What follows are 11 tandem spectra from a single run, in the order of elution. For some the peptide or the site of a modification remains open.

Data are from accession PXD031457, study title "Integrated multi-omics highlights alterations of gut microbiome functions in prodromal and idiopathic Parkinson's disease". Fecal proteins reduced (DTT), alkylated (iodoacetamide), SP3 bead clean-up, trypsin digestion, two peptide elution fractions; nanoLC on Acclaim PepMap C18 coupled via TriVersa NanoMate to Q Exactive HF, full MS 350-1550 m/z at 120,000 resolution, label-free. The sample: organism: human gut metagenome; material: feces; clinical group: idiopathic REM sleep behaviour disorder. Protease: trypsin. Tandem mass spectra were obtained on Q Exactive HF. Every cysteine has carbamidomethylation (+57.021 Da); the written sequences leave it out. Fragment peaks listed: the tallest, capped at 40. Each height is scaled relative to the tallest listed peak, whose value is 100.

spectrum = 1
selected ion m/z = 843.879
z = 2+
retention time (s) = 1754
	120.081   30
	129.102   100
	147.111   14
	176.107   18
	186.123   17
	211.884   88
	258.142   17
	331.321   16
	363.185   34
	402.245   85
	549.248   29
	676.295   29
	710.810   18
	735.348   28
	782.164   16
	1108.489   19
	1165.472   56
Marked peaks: immonium F (120.081) | y1-18 (129.102) | y1 (147.111) | int. GK (186.123) | y2-18 (258.142) | y3 (363.185) | y5 (549.248) | b7-17 (676.295) | y7 (735.348) | y11 (1165.472)
Proposed peptide: FTSGKGDEESVGESEK via the M+1 peak
Probability: 90%
Intensity explained: 58%; Bond coverage: 5 of 15

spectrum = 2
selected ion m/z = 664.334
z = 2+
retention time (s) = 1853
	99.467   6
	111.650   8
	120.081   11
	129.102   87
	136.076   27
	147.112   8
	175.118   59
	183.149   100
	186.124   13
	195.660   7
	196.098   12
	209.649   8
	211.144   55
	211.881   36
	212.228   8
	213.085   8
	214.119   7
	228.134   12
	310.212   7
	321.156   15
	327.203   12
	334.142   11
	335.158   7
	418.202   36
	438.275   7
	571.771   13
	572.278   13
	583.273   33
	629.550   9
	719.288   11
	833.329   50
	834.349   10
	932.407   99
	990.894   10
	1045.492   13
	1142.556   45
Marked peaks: y1 (175.118) | b2 (186.124) | int. PIV (310.212) | int. IVN (327.203) | y4 (418.202) | y11(2+) (571.771) | y11(2+) isotope (572.278) | y7 (719.288) | y8 (833.329) | y9 (932.407) | y10 (1045.492) | y11 (1142.556)
Proposed peptide: GKPIVNS(fo)ADAGDR
Probability: 85%
Intensity explained: 43%; Bond coverage: 7 of 12

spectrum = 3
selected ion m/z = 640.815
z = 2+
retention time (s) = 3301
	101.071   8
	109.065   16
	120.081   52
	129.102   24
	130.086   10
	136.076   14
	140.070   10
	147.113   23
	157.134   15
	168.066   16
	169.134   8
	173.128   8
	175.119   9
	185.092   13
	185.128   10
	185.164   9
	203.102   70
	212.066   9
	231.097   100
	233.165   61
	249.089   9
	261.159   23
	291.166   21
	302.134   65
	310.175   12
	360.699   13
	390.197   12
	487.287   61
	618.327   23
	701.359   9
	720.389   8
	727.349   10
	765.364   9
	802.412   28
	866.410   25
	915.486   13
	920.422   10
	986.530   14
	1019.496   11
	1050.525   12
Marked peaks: y1-18 (129.102) | y1-17 (130.086) | y1 (147.113) | int. AL-28 (157.134) | int. AL (185.128) | a2 (203.102) | b2 (231.097) | int. TM(ox) (249.089) | y3 (291.166) | b3 (302.134) | y5 (487.287) | y6 (618.327) | y7-64 (701.359) | y7 (765.364) | y8-64 (802.412) | y8 (866.410) | y10-64 (986.530) | y10 (1050.525)
Proposed peptide: TEALTM(ox)MPVGSK
Probability: 98%
Intensity explained: 60%; Bond coverage: 8 of 11; Termini: one end was not made by the enzyme

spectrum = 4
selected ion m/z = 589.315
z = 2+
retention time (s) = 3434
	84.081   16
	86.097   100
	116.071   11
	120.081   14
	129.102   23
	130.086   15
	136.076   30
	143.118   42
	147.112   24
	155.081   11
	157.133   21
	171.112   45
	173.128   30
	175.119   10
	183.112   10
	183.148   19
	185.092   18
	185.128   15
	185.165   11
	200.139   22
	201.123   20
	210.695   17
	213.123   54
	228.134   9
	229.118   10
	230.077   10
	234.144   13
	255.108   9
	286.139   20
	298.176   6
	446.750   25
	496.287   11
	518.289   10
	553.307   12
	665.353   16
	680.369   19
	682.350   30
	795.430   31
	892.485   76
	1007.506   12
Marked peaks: immonium L/I (86.097) | y1 (116.071) | a2 (143.118) | b2 (171.112) | int. PS (185.092) | y2 (213.123) | b3 (286.139) | y8(2+) (446.750) | int. PIER (496.287) | y5 (553.307) | int. PIERPS (680.369) | y6 (682.350) | y7 (795.430) | y8 (892.485) | y9 (1007.506)
Proposed peptide: VADPIERPSPP
Probability: 99%
Intensity explained: 56%; Bond coverage: 7 of 10; Termini: one end was not made by the enzyme

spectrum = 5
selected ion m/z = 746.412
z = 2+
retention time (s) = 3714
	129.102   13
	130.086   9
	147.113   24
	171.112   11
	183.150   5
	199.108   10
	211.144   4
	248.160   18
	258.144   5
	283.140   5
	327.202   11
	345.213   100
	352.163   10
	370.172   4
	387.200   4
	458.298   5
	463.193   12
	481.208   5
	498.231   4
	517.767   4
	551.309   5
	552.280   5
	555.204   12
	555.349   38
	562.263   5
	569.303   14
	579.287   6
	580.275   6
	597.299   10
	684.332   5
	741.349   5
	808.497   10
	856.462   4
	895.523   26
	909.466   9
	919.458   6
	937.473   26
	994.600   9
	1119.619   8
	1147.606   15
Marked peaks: y1-18 (129.102) | y1-17 (130.086) | y1 (147.113) | int. PT-28 (171.112) | int. PL-28 (183.150) | int. PT (199.108) | int. PL (211.144) | y2 (248.160) | b3 (283.140) | y3-18 (327.202) | y3 (345.213) | b4-18 (352.163) | b4 (370.172) | y4 (458.298) | b5-17 (481.208) | b5 (498.231) | b11(2+) (517.767) | y5 (555.349) | a6 (569.303) | b6-18 (579.287) | b6-17 (580.275) | b6 (597.299) | b7 (684.332) | b8 (741.349) | y8 (808.497) | y9 (895.523) | b10-18 (919.458) | b10 (937.473) | y10 (994.600) | a12 (1119.619) | b12 (1147.606)
Proposed peptide: KN(-nh3)GSQVSGPVPLPTK
Probability: 65%

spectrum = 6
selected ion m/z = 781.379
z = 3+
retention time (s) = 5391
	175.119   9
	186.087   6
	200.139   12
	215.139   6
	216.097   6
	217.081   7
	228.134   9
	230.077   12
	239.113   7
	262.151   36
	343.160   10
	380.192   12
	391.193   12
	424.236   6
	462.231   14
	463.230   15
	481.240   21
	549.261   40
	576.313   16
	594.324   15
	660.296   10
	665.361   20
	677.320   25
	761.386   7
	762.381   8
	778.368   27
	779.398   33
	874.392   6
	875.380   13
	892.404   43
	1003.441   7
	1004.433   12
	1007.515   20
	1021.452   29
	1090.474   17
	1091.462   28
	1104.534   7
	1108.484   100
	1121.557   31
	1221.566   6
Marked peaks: y2-18 (200.139) | int. GGT (216.097) | int. LGG (228.134) | b10-18 (1003.441) | b10-17 (1004.433) | y8 (1007.515) | b10 (1021.452) | b11-18 (1090.474) | b11-17 (1091.462) | y10-17 (1104.534) | b11 (1108.484) | y10 (1121.557) | b12 (1221.566)
Proposed peptide: SSSQRASSQ(deam)TSLGGTICRVCAK
Probability: 30%
Alternative assignments: SSSQ(deam)RASSQTSLGGTICRVCAK 25%
The fragments leave the site open.

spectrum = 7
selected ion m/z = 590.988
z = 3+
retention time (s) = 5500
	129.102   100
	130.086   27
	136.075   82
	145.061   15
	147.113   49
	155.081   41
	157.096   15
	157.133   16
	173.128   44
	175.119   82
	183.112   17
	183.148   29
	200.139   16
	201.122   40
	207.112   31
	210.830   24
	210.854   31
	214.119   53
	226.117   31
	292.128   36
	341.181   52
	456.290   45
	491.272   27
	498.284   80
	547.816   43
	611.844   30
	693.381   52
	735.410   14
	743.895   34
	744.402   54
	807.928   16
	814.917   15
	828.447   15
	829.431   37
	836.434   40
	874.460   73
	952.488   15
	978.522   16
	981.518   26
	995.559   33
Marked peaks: a2 (129.102) | immonium Y (136.075) | b2 (157.096) | y1 (175.119) | b3 (214.119) | int. YQ (292.128) | y8(2+) (498.284) | y9(2+) (547.816) | y10(2+) (611.844) | y11(2+) (693.381) | y12(2+) (743.895) | y12(2+) isotope (744.402) | y14(2+) (807.928) | y15(2+) (836.434) | y8-17 (978.522) | y8 (995.559)
Proposed peptide: VGGATYQVPVEVRPE(me)R
Probability: 35%
Alternative assignments: VGGATYQVPVE(me)VRPER 35%; VGGATYQVPVEVR(me)PER 15%
The fragments leave the site open.

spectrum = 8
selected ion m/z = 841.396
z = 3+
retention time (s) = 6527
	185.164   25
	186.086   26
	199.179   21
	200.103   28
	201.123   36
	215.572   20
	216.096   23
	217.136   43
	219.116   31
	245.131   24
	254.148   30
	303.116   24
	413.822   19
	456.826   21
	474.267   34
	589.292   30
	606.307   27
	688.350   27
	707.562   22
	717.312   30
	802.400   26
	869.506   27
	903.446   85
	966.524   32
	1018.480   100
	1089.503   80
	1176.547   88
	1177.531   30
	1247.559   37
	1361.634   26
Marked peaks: int. AN (186.086) | int. AQ (200.103) | int. TN (216.096) | a2 (217.136) | b2 (245.131) | y4 (474.267) | y5 (589.292) | y6 (688.350) | b7 (717.312) | y7 (802.400) | y8 (903.446) | y9 (1018.480) | y10 (1089.503) | y11 (1176.547) | y13 (1361.634)
Proposed peptide: MLDTANAMAQLNASADTNVDDLAR via the M+1 peak
Probability: 90%
Intensity explained: 62%; Bond coverage: 11 of 23

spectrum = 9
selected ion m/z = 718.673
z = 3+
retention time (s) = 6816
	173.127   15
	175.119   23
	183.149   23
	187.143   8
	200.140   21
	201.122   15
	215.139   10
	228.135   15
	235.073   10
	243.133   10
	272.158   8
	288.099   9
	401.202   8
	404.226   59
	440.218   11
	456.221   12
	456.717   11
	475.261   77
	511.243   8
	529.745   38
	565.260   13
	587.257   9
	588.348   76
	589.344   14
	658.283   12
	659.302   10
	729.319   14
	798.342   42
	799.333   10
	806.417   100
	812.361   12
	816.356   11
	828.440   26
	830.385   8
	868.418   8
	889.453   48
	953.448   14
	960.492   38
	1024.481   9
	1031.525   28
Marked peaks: int. SL-28 (173.127) | y1 (175.119) | int. LN-28 (200.140) | int. SL (201.122) | int. LE-28 (215.139) | int. LN (228.135) | int. LE (243.133) | int. ASL (272.158) | int. ASLE (401.202) | y4 (404.226) | y5 (475.261) | b5 (587.257) | y6 (588.348) | b6 (658.283) | b7 (729.319) | b8-18 (798.342) | b8-17 (799.333) | y8 (806.417) | b8 (816.356)
Proposed peptide: M(ox)PDLNAASLESAMSMIAGTAR via the M+1 peak
Probability: 60%
Alternative assignments: MP(ox)DLNAASLESAMSMIAGTAR via the M+1 peak 25%
The fragments leave the site open.

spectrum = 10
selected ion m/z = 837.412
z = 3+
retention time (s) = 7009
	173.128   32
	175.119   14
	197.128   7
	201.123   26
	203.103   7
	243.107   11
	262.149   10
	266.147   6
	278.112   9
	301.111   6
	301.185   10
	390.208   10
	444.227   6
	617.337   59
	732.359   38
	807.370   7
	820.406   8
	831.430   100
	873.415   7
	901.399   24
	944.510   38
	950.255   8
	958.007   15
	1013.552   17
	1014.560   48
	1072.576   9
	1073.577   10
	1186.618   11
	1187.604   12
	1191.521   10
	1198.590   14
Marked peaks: int. SL-28 (173.128) | y1 (175.119) | int. SL (201.123) | int. NQ (243.107) | y2 (262.149) | int. NY (278.112) | y3 (390.208) | b4 (444.227) | y5 (617.337) | y6 (732.359) | b7 (820.406) | y7 (831.430) | y8 (944.510) | y9 (1072.576) | y9 isotope (1073.577) | y10 (1186.618)
Proposed peptide: IGICNYVDDASLNQIVDNIQSR via the M+3 peak
Probability: 80%
Alternative assignments: IGICNYVDDASLN(deam)QIVDNIQSR via the M+2 peak 10%; IGICN(deam)YVDDASLNQIVDNIQSR via the M+2 peak 5%
The 1 Da shift has two readings: isotope or deamidation.

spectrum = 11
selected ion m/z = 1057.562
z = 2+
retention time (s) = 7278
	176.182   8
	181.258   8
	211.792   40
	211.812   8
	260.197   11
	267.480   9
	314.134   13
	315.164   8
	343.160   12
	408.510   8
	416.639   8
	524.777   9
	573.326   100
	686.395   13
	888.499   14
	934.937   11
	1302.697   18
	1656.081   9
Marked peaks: y2 (260.197) | int. PSE (314.134) | a4 (315.164) | b4 (343.160) | y5 (573.326) | y6 (686.395) | y8 (888.499) | y12 (1302.697)
Proposed peptide: VDAGVEQLTEALTTIPSEIK
Probability: 90%
Intensity explained: 61%; Bond coverage: 6 of 19; Termini: one end was not made by the enzyme